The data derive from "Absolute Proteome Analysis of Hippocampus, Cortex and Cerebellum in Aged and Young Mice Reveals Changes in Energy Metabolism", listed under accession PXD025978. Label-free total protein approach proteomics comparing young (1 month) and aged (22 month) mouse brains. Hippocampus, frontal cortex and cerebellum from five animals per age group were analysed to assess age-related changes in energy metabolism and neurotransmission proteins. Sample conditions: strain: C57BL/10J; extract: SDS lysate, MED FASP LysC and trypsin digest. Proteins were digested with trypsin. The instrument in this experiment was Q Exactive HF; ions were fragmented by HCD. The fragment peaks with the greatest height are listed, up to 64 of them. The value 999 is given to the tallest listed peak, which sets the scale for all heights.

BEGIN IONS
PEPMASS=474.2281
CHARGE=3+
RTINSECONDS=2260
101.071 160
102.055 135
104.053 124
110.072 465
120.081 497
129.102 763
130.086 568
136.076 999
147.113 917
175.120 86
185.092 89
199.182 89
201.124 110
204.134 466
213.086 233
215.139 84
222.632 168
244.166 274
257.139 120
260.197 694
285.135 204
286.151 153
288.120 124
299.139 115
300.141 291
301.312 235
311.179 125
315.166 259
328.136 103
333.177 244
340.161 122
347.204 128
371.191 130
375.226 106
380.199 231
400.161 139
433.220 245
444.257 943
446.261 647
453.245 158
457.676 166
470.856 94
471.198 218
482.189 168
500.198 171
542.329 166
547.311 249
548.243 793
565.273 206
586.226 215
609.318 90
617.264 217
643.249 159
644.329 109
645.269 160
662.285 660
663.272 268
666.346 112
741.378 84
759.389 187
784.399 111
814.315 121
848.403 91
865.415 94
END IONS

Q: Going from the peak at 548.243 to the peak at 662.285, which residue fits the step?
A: A gap of 114.042 fits asparagine (N), residue mass 114.043.

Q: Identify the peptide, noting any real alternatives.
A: REFDNPDTADLK
Conf.: near certain, 99%

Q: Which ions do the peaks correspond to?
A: 102.06 imm E; 120.08 imm F; 129.10 y1-H2O; 130.09 y1-NH3; 147.11 y1; 260.20 y2; 286.15 b2; 288.12 int(DTA); 371.19 y7-H2O(2+); 375.23 y3; 380.20 y7(2+); 433.22 b3; 446.26 y4; 500.20 int(PDTAD); 547.31 y5; 548.24 b4; 644.33 y6-H2O; 645.27 b5-NH3; 662.29 b5; 741.38 y7-H2O; 759.39 y7
Probably co-isolated: HFDADGNGYIEGK/3 at m/z 474.88, with 204.13 y2; 285.14 b2; 333.18 y3; 400.16 b3; 471.20 b4; 586.23 b5; 643.25 b6; 666.35 y6; 814.32 b8